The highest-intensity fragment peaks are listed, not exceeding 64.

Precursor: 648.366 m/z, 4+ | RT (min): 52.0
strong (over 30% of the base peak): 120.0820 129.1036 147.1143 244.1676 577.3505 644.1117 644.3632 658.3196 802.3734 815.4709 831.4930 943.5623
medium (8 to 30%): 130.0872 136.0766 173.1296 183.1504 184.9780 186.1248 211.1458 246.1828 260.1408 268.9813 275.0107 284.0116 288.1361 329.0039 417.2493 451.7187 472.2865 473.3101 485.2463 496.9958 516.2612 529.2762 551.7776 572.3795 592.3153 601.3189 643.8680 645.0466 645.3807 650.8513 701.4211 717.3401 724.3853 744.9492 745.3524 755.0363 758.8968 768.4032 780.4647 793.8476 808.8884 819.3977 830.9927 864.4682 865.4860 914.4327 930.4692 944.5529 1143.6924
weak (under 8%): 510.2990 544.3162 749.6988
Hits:
* REAATESGKTAVVFSLKNEVGGLVK (very strong)
PTMs: none | Calculated mass: 2589.4126 Da | Bond coverage: 17 of 24 | Source protein: Tryptophan 5-hydroxylase 2 (TPH2, Q8IWU9) | Location: 55-79 | Order not fixed by the main ion series: R1-T5, S15-L16, G21-L23
Matched peaks: 120.0820 imm. F, 129.1036 y1-H2O, 130.0872 y1-NH3, 147.1143 y1, 186.1248 internal GK, 246.1828 y2, 417.2493 internal AVVF, 472.2865 y9++, 473.3101 y5, 516.2612 b10++, 529.2762 b5, 551.7776 b11++, 572.3795 y6, 592.3153 b12-H2O++, 601.3189 b12++, 643.8680 p-H2O++++, 644.1117 p-NH3++++, 644.3632 p-NH3++++ iso1, 645.0466 y19+++, 645.3807 y19+++ iso1, 650.8513 b13++, 658.3196 b6, 701.4211 y7, 724.3853 b14++, 744.9492 y14++, 745.3524 b7, 758.8968 b15-H2O++, 780.4647 y15++, 802.3734 b8, 815.4709 y8, 830.9927 y16++, 831.4930 y16++ iso1, 930.4692 b9, 943.5623 y9, 1143.6924 y11

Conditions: Sampled organism(s): Homo sapiens. Cleavage enzyme: trypsin. Fragmentation by HCD.